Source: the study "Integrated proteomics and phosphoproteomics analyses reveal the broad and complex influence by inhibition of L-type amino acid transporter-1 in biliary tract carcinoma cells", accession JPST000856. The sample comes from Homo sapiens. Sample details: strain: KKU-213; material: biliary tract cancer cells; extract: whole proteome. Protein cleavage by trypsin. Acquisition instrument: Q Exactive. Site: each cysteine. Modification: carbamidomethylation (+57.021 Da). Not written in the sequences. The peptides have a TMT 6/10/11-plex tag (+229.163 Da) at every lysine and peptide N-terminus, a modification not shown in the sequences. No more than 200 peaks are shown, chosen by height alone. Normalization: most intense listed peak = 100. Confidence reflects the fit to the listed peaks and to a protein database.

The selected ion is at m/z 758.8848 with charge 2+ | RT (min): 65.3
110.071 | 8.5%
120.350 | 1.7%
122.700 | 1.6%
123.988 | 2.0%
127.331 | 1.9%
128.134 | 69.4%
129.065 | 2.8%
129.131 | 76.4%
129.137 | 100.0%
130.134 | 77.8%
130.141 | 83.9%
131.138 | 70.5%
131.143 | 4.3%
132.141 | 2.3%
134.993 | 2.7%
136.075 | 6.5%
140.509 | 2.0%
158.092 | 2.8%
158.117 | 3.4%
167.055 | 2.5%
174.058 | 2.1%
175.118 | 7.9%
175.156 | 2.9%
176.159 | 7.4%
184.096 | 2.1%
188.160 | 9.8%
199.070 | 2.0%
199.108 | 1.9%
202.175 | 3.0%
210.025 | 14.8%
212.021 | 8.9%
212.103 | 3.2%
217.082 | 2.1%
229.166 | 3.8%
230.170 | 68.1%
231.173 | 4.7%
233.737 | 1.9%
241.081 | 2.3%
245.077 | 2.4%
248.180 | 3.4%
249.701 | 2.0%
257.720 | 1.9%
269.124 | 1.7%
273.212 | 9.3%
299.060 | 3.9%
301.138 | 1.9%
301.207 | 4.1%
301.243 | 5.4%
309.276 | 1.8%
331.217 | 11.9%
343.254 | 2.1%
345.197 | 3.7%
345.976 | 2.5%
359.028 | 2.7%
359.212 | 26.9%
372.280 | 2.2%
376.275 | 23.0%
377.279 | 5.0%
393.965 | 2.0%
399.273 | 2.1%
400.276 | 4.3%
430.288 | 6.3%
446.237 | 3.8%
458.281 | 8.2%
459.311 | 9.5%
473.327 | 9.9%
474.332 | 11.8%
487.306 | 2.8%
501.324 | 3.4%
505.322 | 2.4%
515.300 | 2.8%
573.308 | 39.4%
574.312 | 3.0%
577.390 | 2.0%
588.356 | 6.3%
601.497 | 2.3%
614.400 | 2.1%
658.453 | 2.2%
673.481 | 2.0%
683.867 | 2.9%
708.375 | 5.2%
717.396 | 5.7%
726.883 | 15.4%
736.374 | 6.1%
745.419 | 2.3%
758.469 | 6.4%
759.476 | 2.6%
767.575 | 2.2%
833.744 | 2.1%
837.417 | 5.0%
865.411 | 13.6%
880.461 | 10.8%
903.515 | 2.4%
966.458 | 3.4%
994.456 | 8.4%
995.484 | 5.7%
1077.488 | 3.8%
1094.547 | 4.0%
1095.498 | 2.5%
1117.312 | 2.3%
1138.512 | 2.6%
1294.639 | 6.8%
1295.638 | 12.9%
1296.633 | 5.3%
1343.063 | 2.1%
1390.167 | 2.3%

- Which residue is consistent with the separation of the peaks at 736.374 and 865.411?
  Taking the difference yields 129.037, in agreement with glutamate (E), residue mass 129.043.

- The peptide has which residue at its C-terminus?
  K, that is, lysine.

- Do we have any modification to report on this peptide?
  Yes, oxidation on M7.

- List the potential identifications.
  EVDYEEM[Oxidation]K [secure]

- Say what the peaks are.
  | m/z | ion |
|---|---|
| 129.137 | tag reporter |
| 130.141 | tag reporter |
| 130.134 | tag reporter |
| 129.131 | tag reporter |
| 131.138 | tag reporter |
| 128.134 | tag reporter |
| 230.170 | whole tag |
| 573.308 | b3 |
| 359.212 | b1 |
| 376.275 | y1 |
| 726.883 | p-64(2+) |
| 865.411 | b5 |
| 331.217 | a1 |
| 880.461 | y5-64 |
| 459.311 | y2-64 |
| 994.456 | b6 |
| 458.281 | b2 |
| 136.075 | immonium Y |
| 588.356 | y3-64 |
| 430.288 | a2 |
| 736.374 | b4 |
| 995.484 | y6-64 |
| 717.396 | y4-64 |
| 708.375 | a4 |
| 837.417 | a5 |
| 377.279 | y1 13C |
| 231.173 | whole tag 13C |
| 131.143 | tag reporter |
| 1077.488 | b7-64 |
| 966.458 | a6 |
| 574.312 | b3 13C |
| 132.141 | tag reporter 13C |

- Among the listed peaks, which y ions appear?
  y1.

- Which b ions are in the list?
  b1, b2, b3, b4, b5 and b6.

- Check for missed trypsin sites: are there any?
  None present.

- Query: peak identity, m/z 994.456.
  Assignment for m/z 994.456: b6, i.e. the first 6 residues (EVDYEE), charge 1+.